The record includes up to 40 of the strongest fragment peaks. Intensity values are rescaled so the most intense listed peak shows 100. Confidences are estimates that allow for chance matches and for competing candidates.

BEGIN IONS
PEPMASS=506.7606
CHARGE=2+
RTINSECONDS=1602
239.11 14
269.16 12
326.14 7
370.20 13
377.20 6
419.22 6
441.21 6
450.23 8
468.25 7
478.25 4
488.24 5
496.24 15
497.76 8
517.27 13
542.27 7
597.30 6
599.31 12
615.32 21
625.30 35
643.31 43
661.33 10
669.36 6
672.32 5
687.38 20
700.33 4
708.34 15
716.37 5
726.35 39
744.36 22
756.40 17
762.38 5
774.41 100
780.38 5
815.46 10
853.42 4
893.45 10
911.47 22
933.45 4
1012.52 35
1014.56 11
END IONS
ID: THSGLFTHL
Match confidence: almost certain
Alternative assignments: none close
PTMs: none | Monoisotopic mass: 1011.5138 Da | Error: -7.0 ppm | Explained intensity: 80% | Order not fixed by the main ion series: G4-L5
Fragment matches:
m/z 269.16: y(2)
m/z 370.20: y(3)
m/z 517.27: y(4)
m/z 687.38: y(6)
m/z 774.41: y(7)
m/z 911.47: y(8)
m/z 239.11: b(2)
m/z 326.14: b(3)
m/z 496.24: b(5)
m/z 643.31: b(6)
m/z 744.36: b(7)
m/z 441.21: b(8)++
m/z 669.36: y(6)-H2O
m/z 756.40: y(7)-H2O
m/z 893.45: y(8)-H2O
m/z 625.30: b(6)-H2O
m/z 726.35: b(7)-H2O
m/z 468.25: a(5)
m/z 615.32: a(6)
m/z 716.37: a(7)
m/z 497.76: p-H2O++
m/z 1012.52: p
m/z 419.22: int(GLFT)

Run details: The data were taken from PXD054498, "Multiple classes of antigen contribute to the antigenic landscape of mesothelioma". The biological material was derived from Homo sapiens. Conditions of this sample: material: pleural effusion cells; clinical group: epithelioid malignant pleural mesothelioma; extract: HLA class I peptides (W6/32 immunoprecipitation). The samples were not digested with a protease. The instrument in this experiment was Bruker Daltonics timsTOF series.